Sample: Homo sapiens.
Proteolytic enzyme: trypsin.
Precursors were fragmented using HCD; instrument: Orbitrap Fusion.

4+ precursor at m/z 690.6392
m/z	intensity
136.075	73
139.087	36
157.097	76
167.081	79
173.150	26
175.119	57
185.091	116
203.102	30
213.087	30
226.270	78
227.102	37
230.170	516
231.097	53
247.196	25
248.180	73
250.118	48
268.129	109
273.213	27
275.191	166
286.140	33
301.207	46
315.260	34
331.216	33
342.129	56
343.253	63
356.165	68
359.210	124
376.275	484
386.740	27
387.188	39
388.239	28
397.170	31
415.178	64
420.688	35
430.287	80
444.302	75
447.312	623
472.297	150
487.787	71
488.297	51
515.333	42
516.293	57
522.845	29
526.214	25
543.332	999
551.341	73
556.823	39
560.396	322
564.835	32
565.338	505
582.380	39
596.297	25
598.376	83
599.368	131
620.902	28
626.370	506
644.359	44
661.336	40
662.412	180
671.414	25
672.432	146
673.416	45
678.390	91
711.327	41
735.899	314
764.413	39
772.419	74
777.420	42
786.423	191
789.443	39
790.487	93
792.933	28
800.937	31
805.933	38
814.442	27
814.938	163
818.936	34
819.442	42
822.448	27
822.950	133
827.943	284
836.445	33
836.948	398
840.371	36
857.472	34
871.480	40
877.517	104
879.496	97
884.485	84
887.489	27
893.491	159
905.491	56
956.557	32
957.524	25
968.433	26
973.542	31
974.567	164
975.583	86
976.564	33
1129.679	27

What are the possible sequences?
(tmt)-ASQQQK(tmt)PEDTTIPSTELAK(tmt) 99%

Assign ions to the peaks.
y2 = 447.31, intact tag = 230.17, b6²⁺ = 565.34, y1 = 376.28, b11²⁺ = 836.95, y3 = 560.40, b9²⁺ = 735.90, b11-H2O²⁺ = 827.94, b10²⁺ = 786.42, y7 = 974.57, b12²⁺ = 893.49, internal PS = 185.09, internal PST-H2O = 268.13, y6 = 877.52, y5 = 790.49, b8²⁺ = 678.39, b12-H2O²⁺ = 884.49, y2-NH3 = 430.29, internal PS-H2O = 167.08, internal PS-CO = 157.10, b5 = 772.42, y7²⁺ = 487.79, internal PSTE = 415.18, b3 = 516.29, internal PED = 342.13, internal TE = 231.10, a3 = 488.30, b1 = 301.21, b4 = 644.36, b10-H2O²⁺ = 777.42, b6-NH3²⁺ = 556.82, internal PE = 227.10, internal PST = 286.14, y7-H2O = 956.56, internal TE-H2O = 213.09, internal TT = 203.10, b2 = 388.24, b6 = 1129.68, a1 = 273.21, y5-H2O²⁺ = 386.74

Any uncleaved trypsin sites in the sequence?
No missed sites.